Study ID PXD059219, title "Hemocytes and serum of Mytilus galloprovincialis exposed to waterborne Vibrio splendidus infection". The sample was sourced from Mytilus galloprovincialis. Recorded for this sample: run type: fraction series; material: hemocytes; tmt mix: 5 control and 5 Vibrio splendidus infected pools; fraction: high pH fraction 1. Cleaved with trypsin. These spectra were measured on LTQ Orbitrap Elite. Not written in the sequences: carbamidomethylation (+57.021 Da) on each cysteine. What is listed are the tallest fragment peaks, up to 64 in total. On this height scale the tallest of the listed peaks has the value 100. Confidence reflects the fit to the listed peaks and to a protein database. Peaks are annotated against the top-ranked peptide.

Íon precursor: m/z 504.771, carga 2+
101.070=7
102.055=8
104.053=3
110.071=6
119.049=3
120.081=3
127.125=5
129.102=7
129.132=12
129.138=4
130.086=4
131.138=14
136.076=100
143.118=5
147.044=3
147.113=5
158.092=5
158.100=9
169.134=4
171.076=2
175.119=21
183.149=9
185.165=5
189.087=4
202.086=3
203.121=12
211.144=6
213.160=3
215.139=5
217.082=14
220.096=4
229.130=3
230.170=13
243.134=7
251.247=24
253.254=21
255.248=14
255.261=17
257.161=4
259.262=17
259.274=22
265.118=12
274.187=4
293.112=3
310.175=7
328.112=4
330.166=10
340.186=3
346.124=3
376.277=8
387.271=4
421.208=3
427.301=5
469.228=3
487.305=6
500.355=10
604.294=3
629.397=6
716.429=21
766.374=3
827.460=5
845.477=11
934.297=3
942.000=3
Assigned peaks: 175.119 (y1); 274.187 (y2); 387.271 (y3); 500.355 (y4); 629.397 (y5); 716.429 (y6); 845.477 (y7); 293.112 (b2); 158.092 (y1-NH3); 257.161 (y2-NH3); 827.460 (y7-H2O); 265.118 (a2); 328.112 (int. ESE-H2O); 330.166 (int. SEL); 346.124 (int. ESE); 102.055 (E immonium); 136.076 (Y immonium)
Candidates, best first:
- YESELLVR	0.99
Elemental formula: C45H73N11O15 | Calculated mass: 1007.5288 Da | Share of listed intensity explained: 40% | Cleavages seen: 7 of 7 | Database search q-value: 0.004 | Measured neutral mass: 1007.527 Da